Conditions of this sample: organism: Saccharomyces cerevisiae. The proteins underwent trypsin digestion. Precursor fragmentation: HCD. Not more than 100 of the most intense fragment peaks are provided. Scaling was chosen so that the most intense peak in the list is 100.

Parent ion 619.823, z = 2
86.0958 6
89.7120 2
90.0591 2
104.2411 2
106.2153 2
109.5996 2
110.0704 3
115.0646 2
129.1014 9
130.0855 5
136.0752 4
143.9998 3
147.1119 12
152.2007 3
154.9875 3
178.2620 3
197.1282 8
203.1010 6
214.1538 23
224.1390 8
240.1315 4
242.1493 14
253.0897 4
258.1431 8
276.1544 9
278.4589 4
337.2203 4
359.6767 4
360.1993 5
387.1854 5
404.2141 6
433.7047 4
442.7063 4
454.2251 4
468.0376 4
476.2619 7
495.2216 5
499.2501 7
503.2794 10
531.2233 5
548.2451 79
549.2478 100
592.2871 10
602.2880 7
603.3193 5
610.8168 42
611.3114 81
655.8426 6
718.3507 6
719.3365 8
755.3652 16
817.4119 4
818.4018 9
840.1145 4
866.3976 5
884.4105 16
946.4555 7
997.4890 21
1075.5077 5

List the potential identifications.
QLIEHDVQEK
Confidence in the match: firm, 99%

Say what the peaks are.
86.0958: imm. L/I
110.0704: imm. H
129.1014: y1-H2O
130.0855: y1-NH3
147.1119: y1
214.1538: a2
224.1390: b2-H2O
242.1493: b2
253.0897: int(HD)
258.1431: y2-H2O
276.1544: y2
337.2203: b3-H2O
359.6767: b6-H2O++
387.1854: y3-NH3
404.2141: y3
433.7047: y7-H2O++
442.7063: y7++
495.2216: int(IEHD)
499.2501: y8++
503.2794: y4
603.3193: b5-H2O
610.8168: precursor-H2O++
611.3114: precursor-NH3++
718.3507: b6-H2O
719.3365: b6-NH3
755.3652: y6
817.4119: b7-H2O
818.4018: b7-NH3
866.3976: y7-H2O
884.4105: y7
946.4555: b8-NH3
997.4890: y8
1075.5077: b9-NH3

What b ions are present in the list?
b2.

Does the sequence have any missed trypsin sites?
No missed sites.

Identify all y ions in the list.
y1, y2, y3, y4, y6, y7 and y8.